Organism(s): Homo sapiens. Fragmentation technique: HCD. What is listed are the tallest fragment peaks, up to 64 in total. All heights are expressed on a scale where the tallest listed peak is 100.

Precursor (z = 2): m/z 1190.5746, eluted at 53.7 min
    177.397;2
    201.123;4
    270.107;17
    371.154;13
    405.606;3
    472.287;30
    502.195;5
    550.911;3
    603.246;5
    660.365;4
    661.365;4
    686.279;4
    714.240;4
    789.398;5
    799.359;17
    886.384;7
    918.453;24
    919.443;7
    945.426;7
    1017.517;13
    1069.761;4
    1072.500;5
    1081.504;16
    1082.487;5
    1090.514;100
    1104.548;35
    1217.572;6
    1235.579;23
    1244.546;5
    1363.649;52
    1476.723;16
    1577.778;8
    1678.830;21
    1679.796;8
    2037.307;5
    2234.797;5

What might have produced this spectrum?
* SIPGDTMTTIQMSVEESTPISR | secure, 99%

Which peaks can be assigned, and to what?
201.123 b2, 270.107 PGD internal, 371.154 PGDT internal, 472.287 y4, 502.195 PGDTM internal, 603.246 PGDTMT internal, 660.365 y6, 789.398 y7, 886.384 b9-H2O, 918.453 y8, 1017.517 y9, 1081.504 y20-H2O 2+, 1090.514 y20 2+, 1104.548 y10, 1217.572 y11-H2O, 1235.579 y11, 1476.723 y13, 1577.778 y14, 1678.830 y15